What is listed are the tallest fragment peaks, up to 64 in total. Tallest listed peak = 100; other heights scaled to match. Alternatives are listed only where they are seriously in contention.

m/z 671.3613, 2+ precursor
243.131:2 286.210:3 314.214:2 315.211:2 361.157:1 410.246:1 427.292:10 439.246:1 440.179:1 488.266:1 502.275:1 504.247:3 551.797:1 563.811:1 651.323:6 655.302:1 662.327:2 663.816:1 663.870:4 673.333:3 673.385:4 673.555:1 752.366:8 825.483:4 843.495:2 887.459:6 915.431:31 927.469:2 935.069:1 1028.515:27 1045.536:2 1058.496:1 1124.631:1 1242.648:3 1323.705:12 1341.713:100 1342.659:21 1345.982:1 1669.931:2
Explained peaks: 504.247 is y4 | 651.323 is y5 | 752.366 is y6 | 915.431 is y7 | 1028.515 is y8 | 1242.648 is y9 | 427.292 is b3 | 673.385 is b5-H2O | 286.210 is a2 | 1341.713 is parent
Plausible peptides:
1. VK[hydroxyisobutyryl]IYTFNQSR | highly likely
Mods: hydroxyisobutyrylation on K2 | Theoretical neutral mass: 1340.7088 Da | Intensity explained: 70% | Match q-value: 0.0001 | Protein match: UTP--glucose-1-phosphate uridylyltransferase (Ugp2, Q91ZJ5)

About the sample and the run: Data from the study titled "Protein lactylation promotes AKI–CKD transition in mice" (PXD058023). Derived from Mus musculus. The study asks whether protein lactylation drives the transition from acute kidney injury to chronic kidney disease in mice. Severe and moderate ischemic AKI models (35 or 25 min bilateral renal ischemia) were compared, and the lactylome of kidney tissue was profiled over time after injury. Recorded for this sample: material: kidney. Proteins were subjected to digestion with trypsin. MS used: timsTOF Pro. Note that fragments of known charge are reported as if singly charged.